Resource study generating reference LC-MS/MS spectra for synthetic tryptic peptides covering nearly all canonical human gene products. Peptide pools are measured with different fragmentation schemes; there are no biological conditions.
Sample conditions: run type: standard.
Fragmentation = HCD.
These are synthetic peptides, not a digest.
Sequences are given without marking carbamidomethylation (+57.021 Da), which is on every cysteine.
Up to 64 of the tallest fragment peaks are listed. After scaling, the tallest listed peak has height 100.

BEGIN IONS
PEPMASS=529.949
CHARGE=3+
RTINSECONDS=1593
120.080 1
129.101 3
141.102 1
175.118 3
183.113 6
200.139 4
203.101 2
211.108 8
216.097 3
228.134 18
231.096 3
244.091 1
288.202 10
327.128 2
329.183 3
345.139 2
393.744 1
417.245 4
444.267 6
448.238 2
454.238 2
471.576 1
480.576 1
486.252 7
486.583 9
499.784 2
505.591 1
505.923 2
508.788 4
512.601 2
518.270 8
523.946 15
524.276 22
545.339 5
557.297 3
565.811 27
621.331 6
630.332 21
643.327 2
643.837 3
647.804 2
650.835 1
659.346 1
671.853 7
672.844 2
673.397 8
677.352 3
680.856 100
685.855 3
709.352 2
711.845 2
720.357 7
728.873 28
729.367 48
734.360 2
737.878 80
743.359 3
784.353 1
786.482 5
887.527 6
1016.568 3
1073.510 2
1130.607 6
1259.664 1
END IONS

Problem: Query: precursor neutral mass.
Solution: The expression (m/z − 1.00728) × 3 evaluates to 1586.825 Da.

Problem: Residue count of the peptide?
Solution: It contains 13 residues.

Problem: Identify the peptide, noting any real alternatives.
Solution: INTENETLQKELR
Estimated confidence: near certain, 99%

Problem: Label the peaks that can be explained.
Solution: y1 175.12 | y2 288.20 | y3 417.25 | y4 545.34 | y5 673.40 | y6 786.48 | y6++ 393.74 | y7 887.53 | y7++ 444.27 | y8 1016.57 | y8++ 508.79 | y9 1130.61 | y9++ 565.81 | y10 1259.66 | y10++ 630.33 | y11++ 680.86 | y11+++ 454.24 | y12++ 737.88 | b2 228.13 | b3 329.18 | y8-H2O++ 499.78 | y9-NH3++ 557.30 | y10-H2O++ 621.33 | y11-H2O++ 671.85 | y12-H2O++ 728.87 | y12-NH3++ 729.37 | b2-NH3 211.11 | b7-H2O 784.35 | a2 200.14 | precursor-H2O+++ 523.95 | precursor-NH3+++ 524.28 | TE-CO internal 203.10 | NT internal 216.10 | TE internal 231.10 | EN internal 244.09 | NTE-H2O internal 327.13 | NTE internal 345.14